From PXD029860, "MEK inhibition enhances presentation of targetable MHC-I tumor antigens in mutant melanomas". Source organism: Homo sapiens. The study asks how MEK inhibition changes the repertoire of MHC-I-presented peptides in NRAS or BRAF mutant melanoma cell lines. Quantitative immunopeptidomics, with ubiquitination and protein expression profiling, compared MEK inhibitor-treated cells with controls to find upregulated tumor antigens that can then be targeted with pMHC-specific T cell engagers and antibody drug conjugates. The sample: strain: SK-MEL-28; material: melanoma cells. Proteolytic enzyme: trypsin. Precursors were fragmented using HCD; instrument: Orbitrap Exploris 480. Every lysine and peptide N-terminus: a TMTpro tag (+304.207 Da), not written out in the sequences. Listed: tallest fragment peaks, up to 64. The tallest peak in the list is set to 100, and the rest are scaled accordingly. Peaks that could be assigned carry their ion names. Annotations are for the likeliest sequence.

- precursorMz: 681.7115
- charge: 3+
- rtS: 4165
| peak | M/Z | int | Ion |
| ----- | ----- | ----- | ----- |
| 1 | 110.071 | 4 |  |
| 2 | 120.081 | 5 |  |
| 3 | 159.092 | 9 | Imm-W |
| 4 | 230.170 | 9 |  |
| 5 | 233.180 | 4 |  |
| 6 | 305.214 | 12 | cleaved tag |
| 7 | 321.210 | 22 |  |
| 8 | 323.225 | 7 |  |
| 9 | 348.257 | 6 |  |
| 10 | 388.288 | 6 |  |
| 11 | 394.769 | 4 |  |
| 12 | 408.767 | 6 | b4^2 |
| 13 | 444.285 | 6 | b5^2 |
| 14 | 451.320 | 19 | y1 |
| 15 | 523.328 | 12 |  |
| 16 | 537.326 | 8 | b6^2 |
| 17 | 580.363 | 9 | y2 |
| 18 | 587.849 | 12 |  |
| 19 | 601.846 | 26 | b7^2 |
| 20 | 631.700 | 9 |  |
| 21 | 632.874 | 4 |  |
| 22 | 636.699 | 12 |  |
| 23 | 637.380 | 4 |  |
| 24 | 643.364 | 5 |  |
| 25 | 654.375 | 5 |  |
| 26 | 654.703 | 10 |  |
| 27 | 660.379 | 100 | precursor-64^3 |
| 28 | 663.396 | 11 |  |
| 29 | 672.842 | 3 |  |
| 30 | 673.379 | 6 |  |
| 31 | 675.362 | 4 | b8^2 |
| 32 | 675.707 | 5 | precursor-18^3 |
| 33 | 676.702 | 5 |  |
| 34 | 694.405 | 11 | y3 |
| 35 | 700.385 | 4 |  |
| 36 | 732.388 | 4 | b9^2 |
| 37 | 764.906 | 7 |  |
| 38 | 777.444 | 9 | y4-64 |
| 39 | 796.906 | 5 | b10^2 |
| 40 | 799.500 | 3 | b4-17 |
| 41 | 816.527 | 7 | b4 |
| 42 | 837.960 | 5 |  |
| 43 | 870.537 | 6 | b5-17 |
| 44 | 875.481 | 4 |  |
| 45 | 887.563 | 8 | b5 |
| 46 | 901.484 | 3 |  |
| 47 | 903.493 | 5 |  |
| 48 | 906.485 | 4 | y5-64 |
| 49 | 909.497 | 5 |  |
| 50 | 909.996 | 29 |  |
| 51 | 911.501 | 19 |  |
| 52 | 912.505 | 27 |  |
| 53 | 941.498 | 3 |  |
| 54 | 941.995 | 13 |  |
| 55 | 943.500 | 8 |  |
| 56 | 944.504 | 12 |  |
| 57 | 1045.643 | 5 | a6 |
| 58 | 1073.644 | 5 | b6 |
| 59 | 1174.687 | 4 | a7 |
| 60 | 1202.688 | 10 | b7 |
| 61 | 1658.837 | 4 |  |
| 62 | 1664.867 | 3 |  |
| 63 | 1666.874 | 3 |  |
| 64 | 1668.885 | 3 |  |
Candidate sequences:
1. RILEAWEM(ox)NEK | 0.99
Modifications: oxidation on M8
Share of listed intensity explained: 47%
Bond coverage: 7 of 10
From protein: Serine/threonine-protein phosphatase 6 regulatory subunit 3 (PPP6R3, Q5H9R7)
Species: Homo sapiens
Termini: one end was not made by the enzyme
Stretches of unproven order: R1-E4